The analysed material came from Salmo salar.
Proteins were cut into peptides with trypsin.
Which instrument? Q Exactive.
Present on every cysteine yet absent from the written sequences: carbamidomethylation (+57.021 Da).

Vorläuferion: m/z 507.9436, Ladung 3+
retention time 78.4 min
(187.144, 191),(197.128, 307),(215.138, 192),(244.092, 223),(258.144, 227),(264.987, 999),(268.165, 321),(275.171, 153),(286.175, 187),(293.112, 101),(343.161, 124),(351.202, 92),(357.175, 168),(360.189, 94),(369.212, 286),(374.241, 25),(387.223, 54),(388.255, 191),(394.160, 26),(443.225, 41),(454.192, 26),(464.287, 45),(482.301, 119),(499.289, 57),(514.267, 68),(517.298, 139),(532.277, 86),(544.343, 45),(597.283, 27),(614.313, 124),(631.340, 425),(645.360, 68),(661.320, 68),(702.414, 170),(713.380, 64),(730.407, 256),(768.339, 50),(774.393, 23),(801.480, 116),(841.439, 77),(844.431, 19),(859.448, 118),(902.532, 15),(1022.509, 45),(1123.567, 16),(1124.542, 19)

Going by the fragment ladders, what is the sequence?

The precursor sits at m/z 507.9436 with charge 3+, so the neutral mass is 1520.809 Da.

y series, C-terminal residue first, counted from water plus a proton (19.018):
y2 275.171: +256.153 = a gap that fits K + Q (order open)
y3 388.255: +113.084 = L/I
y4 517.298: +129.043 = E
y5 631.340: +114.042 = N
y6 730.407: +99.067 = V
y7 859.448: +129.041 = E
y8 1022.509: +163.061 = Y
y9 1123.567: +101.058 = T
How far from the last y ion to MH+? 398.25 = residues left unassigned

b fragments, read from the N-terminus, starting with one proton (1.007):
b2 215.138: +214.131 = a gap that fits L/I + T (order open)
b3 286.175: +71.037 = A

Joining the ladders at b 286.175 and y 1123.567: 113.08 = L/I

What the steps support is [214.131]ALTYEVNEL[256.153]; they leave the rest open. L stands for leucine or isoleucine, which have the same mass.

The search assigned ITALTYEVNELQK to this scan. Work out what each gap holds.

IT accounts for the 214.131 gap (calc. 214.132).
QK accounts for the 256.153 gap (calc. 256.154).
Its calculated mass is 1520.809 Da, and the precursor gives 1520.809.

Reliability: high
Explained peaks: a2 = 187.144, b2-H2O = 197.128, b2 = 215.138, int NE = 244.092, y2-NH3 = 258.144, b3-H2O = 268.165, y2 = 275.171, b3 = 286.175, int YE = 293.112, int EVN = 343.161, int NEL = 357.175, int TALT = 387.223, y3 = 388.255, int TYE = 394.160, b5-H2O = 482.301, y4-H2O = 499.289, y4 = 517.298, y5-NH3 = 614.313, y5 = 631.340, b6-H2O = 645.360, y6-NH3 = 713.380, y6 = 730.407, y7-H2O = 841.439, y7 = 859.448, y8 = 1022.509, y9 = 1123.567